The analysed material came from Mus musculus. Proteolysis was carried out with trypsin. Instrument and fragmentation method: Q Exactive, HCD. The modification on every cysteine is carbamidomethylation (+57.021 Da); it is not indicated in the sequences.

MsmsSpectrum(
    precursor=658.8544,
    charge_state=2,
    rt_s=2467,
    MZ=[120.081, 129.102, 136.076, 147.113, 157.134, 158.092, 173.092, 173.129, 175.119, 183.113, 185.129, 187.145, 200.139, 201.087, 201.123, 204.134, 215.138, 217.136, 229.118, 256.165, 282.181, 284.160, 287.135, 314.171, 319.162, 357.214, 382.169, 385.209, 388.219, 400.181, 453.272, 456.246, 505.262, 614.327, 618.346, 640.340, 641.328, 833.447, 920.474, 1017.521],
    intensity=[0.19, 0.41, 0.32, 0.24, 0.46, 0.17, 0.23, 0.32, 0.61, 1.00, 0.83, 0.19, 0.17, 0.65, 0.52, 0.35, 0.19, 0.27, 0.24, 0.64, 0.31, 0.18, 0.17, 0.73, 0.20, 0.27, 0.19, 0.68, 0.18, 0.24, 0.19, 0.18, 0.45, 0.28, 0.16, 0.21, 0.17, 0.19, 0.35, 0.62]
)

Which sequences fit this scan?
VTVPSNTISVN[Deamidated]GK
Confidence in the match: 99%

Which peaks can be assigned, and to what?
y1-H2O+ (129.102); y1+ (147.113); a2+ (173.129); b2-H2O+ (183.113); b2+ (201.123); y2+ (204.134); b3-H2O+ (282.181); int VPS (284.160); y3+ (319.162); int TVPS (385.209); int PSNT (400.181); y5+ (505.262); y6+ (618.346); y9+ (920.474); y10+ (1017.521)